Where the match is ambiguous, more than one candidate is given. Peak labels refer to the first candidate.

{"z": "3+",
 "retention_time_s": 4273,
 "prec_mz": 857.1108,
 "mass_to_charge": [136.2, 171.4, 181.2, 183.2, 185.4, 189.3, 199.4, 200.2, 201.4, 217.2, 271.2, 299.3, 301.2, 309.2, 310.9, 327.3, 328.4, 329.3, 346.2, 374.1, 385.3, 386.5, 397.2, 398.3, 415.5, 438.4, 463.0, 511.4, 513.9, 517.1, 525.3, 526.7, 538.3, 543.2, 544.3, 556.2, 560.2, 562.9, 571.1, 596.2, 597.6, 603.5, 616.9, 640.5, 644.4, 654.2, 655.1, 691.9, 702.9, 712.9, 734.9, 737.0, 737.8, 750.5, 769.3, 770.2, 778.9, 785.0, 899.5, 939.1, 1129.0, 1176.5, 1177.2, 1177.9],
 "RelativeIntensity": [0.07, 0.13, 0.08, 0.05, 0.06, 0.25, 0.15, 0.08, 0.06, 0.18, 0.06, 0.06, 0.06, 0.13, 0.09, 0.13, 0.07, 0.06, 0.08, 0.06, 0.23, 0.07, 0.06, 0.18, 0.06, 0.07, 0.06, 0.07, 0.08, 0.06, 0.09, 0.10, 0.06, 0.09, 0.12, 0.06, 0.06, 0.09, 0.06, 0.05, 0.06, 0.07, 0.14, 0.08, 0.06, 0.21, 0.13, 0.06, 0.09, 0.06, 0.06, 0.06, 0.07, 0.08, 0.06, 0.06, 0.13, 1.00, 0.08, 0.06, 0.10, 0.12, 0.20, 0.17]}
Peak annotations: 385.3: y3 +PLR | 597.6: y5 +IV | 299.3: y5^2 | 654.2: y6 +G | 769.3: y7 +D | 513.9: y9^2 +KE | 1176.5: y21^2 | 785.0: y21^3 | 217.2: b2 +SE | 543.2: b5 +PTQ | 271.2: y2-NH3 | 397.2: b4-H2O | 525.3: b5-H2O | 596.2: b6-H2O | 386.5: y3 isotope
Best candidate: SEPTQALELTEDDIKEDGIVPLR as its M+1 isotope (0.85)
Elemental formula: C110H182N28O42
Theoretical neutral mass: 2567.2966 Da
Matched intensity: 35%
Cleavages seen: 7 of 22
Taxon: Mus musculus
Measured neutral mass: 2568.311 Da (M+1 peak)
Order not shown by the fragments: S1-E2, P3-Q5, A6-I14, K15-E16, I19-V20, P21-R23

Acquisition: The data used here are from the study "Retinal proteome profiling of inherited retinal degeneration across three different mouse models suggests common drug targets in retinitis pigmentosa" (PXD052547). Sample origin: Mus musculus. Sample conditions: material: retina; genotype: RhoP23H/WT heterozygous; health: retinitis pigmentosa model (autosomal dominant). For digestion, trypsin was used. Instrument = Orbitrap Fusion Lumos; fragmentation = HCD. MS2 resolution: low (0.5 m/z tolerance).